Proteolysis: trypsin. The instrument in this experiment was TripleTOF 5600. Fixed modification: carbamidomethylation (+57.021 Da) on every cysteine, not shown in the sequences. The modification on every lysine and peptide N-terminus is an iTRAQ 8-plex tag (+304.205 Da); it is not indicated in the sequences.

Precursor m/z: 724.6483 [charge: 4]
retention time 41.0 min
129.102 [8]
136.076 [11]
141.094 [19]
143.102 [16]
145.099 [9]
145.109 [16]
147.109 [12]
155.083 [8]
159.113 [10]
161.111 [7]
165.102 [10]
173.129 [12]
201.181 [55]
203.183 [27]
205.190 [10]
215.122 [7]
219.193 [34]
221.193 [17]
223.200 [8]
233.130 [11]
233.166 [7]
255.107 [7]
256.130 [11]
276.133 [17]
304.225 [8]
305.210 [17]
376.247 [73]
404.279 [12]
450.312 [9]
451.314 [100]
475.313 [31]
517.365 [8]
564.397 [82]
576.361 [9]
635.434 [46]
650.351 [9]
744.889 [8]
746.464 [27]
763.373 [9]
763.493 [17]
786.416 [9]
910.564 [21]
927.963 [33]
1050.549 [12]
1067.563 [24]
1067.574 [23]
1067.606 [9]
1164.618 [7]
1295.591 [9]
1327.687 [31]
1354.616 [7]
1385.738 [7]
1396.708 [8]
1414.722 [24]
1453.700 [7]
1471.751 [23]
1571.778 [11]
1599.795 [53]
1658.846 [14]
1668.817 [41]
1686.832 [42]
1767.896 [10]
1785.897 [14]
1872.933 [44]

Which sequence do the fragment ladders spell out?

Precursor m/z 724.6483 at 4+ works out to 2894.564 Da neutral mass.

Start at 19.018 (water plus a proton) and follow the y series from the C-terminus:
y1 451.314: +432.296 = K(+304.21)
y2 564.397: +113.083 = L/I
y3 635.434: +71.037 = A
y4 763.493: +128.059 = Q
y5 910.564: +147.071 = F
From the final y ion to the full peptide (MH+): 1985.01 = a gap (residues unknown)

b ions in order from the N-terminus, measured from a proton (1.007):
b1 376.247: +375.240 = A with the terminal +304.21
b2 475.313: +99.066 = V
b3 576.361: +101.048 = T
b 1067.574: +491.213 = a gap (residues unknown)
b 1164.618: +97.044 = P
b 1327.687: +163.069 = Y
b 1414.722: +87.035 = S
b 1471.751: +57.029 = G
b 1599.795: +128.044 = Q
b 1686.832: +87.037 = S
b 1785.897: +99.065 = V
b 1872.933: +87.036 = S

b 1872.933 plus y 910.564 differs from the neutral mass plus two protons by 113.08 = L/I

These steps get as far as AVT[gap 491.213]PYSGQSVSLFQALK, leaving the gaps open. Leu and Ile weigh the same, so both are written L.

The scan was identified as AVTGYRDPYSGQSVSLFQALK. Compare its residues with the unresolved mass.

491.213: GYRD, 491.213 by calculation
Total: 2894.575 Da calculated, 2894.564 Da from the precursor.

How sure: 99%
Annotated peaks: {"y1": 451.314, "y2": 564.397, "y3": 635.434, "y4": 763.493, "y5": 910.564, "b1": 376.247, "b2": 475.313, "b3": 576.361, "b7": 1067.574, "b8": 1164.618, "b9": 1327.687, "b10": 1414.722, "b11": 1471.751, "b12": 1599.795, "b13": 1686.832, "b14": 1785.897, "b15": 1872.933, "y4-NH3": 746.464, "b7-NH3": 1050.549, "b10-H2O": 1396.708, "b13-H2O": 1668.817, "b14-H2O": 1767.896, "b15-H2O²⁺": 927.963, "FQ internal": 276.133, "Imm-Y": 136.076, "whole tag": 305.210}